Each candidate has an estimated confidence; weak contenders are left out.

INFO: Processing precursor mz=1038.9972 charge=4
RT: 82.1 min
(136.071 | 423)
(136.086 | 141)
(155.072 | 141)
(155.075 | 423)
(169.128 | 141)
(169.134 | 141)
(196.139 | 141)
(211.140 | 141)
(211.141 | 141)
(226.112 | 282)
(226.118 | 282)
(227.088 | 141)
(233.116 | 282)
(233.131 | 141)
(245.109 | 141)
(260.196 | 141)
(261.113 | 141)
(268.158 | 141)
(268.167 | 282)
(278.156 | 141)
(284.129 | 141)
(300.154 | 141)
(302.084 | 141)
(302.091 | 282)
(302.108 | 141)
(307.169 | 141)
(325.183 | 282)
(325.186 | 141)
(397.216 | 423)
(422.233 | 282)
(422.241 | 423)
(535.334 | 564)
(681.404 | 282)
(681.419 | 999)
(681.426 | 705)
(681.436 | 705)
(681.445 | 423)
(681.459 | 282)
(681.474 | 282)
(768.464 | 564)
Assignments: 260.196 is y2, 681.426 is y6, 768.464 is y7
Suggested sequence: DGEVVDGDEDDDEDVSYAPVPLGEPGAVGPEPYSPPVQIK - toss-up
Measured neutral mass: 4151.960 Da

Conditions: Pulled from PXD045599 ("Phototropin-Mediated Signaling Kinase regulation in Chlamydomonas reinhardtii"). Sample species: Chlamydomonas reinhardtii. Proteins were cut into peptides with trypsin. Data were collected on TripleTOF 5600.